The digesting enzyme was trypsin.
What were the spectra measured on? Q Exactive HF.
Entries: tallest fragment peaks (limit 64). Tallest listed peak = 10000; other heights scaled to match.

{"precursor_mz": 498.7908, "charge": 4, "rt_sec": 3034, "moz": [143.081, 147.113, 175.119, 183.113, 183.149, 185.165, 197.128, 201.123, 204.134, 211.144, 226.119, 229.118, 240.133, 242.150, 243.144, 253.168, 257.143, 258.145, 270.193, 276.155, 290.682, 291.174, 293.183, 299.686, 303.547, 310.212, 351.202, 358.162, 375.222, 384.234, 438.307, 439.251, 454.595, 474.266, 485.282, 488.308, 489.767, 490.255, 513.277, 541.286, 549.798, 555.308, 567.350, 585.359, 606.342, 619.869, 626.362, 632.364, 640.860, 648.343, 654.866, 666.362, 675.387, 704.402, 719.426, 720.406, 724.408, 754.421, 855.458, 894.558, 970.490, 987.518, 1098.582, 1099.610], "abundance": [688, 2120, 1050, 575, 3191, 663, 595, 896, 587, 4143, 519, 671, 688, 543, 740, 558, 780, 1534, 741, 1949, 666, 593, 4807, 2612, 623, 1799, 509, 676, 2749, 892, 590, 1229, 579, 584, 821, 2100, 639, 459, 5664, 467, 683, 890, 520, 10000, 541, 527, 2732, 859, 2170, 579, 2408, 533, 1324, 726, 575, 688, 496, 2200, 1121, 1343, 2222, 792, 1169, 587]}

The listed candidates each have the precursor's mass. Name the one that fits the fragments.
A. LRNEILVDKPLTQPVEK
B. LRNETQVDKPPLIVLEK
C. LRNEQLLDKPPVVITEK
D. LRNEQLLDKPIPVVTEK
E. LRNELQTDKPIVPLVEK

E: LRNELQTDKPIVPLVEK. Ion types: b and y; matched: 9 for A, 7 for B, 8 for C, 8 for D and 20 for E.

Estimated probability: 99%
Labelled peaks: 585.359 = y5 | 513.277 = b4 | 293.183 = y5^2 | 211.144 = int. PI | 183.149 = int. PI-CO | 375.222 = y3 | 626.362 = b5 | 654.866 = b11^2 | 970.490 = b8 | 754.421 = b6 | 147.113 = y1 | 488.308 = y4 | 276.155 = y2 | 310.212 = int. PIV | 258.145 = y2-H2O | 894.558 = y8 | 675.387 = y12-NH3^2 | 439.251 = int. PLVE | 1098.582 = b9 | 855.458 = b7 | 201.123 = int. VE-CO | 384.234 = b3 | 485.282 = a4 | 257.143 = b4^2 | 270.193 = b2 | 704.402 = b12^2 | 549.798 = b9^2 | 229.118 = int. VE | 197.128 = int. VP | 438.307 = int. KPIV | 253.168 = b2-NH3 | 242.150 = int. LQ | 619.869 = y11^2 | 567.350 = y5-H2O | 541.286 = b9-NH3^2